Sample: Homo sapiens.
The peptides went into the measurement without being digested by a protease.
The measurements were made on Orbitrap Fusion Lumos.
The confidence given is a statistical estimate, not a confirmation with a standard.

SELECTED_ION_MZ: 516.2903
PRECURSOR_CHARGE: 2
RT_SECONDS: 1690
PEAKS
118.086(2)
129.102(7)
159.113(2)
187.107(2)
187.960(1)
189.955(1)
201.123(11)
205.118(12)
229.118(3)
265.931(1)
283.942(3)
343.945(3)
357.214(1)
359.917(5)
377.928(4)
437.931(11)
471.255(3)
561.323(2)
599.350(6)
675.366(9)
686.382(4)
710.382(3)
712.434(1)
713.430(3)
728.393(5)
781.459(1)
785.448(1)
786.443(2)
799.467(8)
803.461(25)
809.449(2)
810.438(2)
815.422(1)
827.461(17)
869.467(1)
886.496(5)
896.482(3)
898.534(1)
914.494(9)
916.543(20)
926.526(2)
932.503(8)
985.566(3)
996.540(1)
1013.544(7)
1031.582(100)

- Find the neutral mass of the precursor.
  1030.566 Da, i.e. (m/z − 1.00728) × 2.

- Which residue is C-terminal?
  The residue is valine (V).

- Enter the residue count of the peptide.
  Its length is 9 residues.

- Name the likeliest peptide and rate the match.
  DLKNKEVSV
Estimated confidence: 99%

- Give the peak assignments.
  118.086 (y1), 187.107 (y2-H2O), 201.123 (a2), 205.118 (y2), 229.118 (b2), 357.214 (b3), 471.255 (b4), 561.323 (y5), 599.350 (b5), 675.366 (y6), 710.382 (b6-H2O), 728.393 (b6), 785.448 (y7-H2O), 799.467 (a7), 803.461 (y7), 809.449 (b7-H2O), 810.438 (b7-NH3), 827.461 (b7), 886.496 (a8), 896.482 (b8-H2O), 898.534 (y8-H2O), 914.494 (b8), 916.543 (y8)

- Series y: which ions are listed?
  y1, y2, y5, y6, y7 and y8.

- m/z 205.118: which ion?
  The identity of the m/z 205.118 peak is y2: the last 2 residues (SV), charge 1+.